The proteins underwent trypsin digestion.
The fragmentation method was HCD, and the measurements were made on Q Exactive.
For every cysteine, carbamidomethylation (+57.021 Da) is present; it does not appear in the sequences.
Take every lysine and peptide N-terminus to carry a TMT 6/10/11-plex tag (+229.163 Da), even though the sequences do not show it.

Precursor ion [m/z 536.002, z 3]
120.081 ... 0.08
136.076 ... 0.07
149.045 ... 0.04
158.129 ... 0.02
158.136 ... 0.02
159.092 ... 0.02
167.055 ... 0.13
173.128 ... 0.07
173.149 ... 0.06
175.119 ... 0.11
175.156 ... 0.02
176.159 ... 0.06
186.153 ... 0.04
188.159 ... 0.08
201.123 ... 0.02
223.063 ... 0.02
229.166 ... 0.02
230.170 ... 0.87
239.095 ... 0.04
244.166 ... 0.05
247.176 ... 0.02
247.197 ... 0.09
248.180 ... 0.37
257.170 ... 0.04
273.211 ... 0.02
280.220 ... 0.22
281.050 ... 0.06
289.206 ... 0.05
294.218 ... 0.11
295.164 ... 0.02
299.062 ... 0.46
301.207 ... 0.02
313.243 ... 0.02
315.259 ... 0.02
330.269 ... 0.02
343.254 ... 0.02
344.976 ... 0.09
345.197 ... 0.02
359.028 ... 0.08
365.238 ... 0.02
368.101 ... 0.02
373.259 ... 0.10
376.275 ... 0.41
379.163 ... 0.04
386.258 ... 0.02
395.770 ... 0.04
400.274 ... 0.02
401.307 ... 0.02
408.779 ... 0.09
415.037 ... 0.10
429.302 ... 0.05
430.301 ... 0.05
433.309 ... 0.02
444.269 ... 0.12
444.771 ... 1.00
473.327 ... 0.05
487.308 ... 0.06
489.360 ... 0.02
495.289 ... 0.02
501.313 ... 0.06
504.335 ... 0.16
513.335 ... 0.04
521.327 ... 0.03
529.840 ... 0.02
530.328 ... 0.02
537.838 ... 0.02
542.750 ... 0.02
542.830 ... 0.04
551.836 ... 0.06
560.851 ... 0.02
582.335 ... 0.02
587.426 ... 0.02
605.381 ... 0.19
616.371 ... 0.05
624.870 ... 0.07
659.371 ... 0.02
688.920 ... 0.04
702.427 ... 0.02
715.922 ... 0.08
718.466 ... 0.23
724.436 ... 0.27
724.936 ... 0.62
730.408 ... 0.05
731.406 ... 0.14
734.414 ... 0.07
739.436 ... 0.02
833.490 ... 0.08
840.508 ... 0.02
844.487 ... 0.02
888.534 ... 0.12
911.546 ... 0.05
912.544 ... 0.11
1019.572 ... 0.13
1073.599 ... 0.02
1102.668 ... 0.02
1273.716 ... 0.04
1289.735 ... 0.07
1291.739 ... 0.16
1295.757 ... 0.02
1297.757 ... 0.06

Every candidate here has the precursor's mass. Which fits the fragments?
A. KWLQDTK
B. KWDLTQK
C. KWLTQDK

Option B, KWDLTQK.

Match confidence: 0.99
What each peak is: {"444.771": "b3^2+", "230.170": "whole tag", "376.275": "y1", "718.466": "y4", "605.381": "y3", "504.335": "y2", "1019.572": "y6", "888.534": "b3", "294.218": "b1^2+", "833.490": "y5", "501.313": "b4^2+", "551.836": "b5^2+", "487.308": "y2-NH3", "542.830": "b5-H2O^2+", "587.426": "b1", "530.328": "precursor-NH3^3+", "159.092": "imm(W)", "1102.668": "b5"}